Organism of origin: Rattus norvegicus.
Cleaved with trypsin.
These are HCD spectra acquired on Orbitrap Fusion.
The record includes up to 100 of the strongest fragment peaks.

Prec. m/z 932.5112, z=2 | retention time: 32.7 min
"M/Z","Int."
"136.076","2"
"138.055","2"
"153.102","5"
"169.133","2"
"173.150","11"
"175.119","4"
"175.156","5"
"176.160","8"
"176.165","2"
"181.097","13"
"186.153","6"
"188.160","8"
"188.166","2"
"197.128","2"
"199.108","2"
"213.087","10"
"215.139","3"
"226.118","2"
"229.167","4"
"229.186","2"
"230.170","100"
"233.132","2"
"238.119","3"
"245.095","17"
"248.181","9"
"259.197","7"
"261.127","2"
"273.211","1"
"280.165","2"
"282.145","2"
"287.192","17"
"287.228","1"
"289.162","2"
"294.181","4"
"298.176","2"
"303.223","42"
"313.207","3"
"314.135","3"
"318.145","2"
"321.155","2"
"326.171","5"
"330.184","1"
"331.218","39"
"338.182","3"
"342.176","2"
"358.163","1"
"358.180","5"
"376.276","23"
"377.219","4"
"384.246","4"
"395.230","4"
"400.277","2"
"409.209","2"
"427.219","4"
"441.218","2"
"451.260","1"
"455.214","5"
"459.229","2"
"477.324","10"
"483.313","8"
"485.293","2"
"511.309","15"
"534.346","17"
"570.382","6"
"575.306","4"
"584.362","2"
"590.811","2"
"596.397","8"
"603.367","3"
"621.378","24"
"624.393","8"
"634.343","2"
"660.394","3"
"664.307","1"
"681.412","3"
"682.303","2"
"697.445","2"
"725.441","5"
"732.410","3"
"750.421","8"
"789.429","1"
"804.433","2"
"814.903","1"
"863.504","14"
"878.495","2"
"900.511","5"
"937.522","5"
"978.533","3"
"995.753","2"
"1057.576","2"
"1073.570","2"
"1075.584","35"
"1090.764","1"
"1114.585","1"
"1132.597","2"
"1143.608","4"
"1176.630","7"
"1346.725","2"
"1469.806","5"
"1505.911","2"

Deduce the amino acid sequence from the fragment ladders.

The uncharged mass of the precursor at m/z 932.5112 (2+) is 1863.008 Da.

y series from the C-terminal end, starting value H2O + H+ (19.018):
y1 376.276: +357.258 = K(+229.16)
y2 477.324: +101.048 = T
y3 534.346: +57.022 = G
y4 621.378: +87.032 = S
y5 750.421: +129.043 = E
y6 863.504: +113.083 = L/I
y7 978.533: +115.029 = D
y8 1075.584: +97.051 = P
y9 1176.630: +101.046 = T
Remainder from the last y ion to MH+: 687.39 = an unassigned stretch

The b ions, taken from the N-terminus, build up from a proton (1.007):
b1 331.218: +330.211 = T with the terminal +229.16
b3 575.306: +244.088 = a gap that may be D + E, or M(+15.99) + P (this step gives no order)

b 575.306 plus y 1176.630 differs from the neutral mass plus two protons by 113.09 = L/I

From these steps alone: [TMT6plex]-T(244.088 Da)LTPDLESGTK[TMT6plex]. Leu and Ile weigh the same, so both are written L.

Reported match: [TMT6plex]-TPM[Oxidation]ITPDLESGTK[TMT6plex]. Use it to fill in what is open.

PM[Oxidation] accounts for the 244.088 gap (calc. 244.088).
Peptide mass: 1863.007 Da (calculated).

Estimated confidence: secure
Peak assignments: [(230.170, "cleaved tag"), (303.223, "a(1)"), (314.135, "internal TPD"), (326.171, "internal PDL"), (331.218, "b(1)"), (358.163, "internal DLE"), (358.180, "internal PM[Oxidation]I"), (376.276, "y(1)"), (400.277, "a(2)"), (427.219, "internal ITPD"), (455.214, "internal PDLE"), (459.229, "internal PM[Oxidation]IT"), (477.324, "y(2)"), (511.309, "b(3)-CH4SO"), (534.346, "y(3)"), (575.306, "b(3)"), (603.367, "y(4)-H2O"), (621.378, "y(4)"), (624.393, "b(4)-CH4SO"), (725.441, "b(5)-CH4SO"), (732.410, "y(5)-H2O"), (750.421, "y(5)"), (863.504, "y(6)"), (900.511, "precursor-CH4SO²⁺"), (937.522, "b(7)-CH4SO"), (978.533, "y(7)"), (1057.576, "y(8)-H2O"), (1075.584, "y(8)"), (1176.630, "y(9)"), (1469.806, "y(12)-CH4SO")]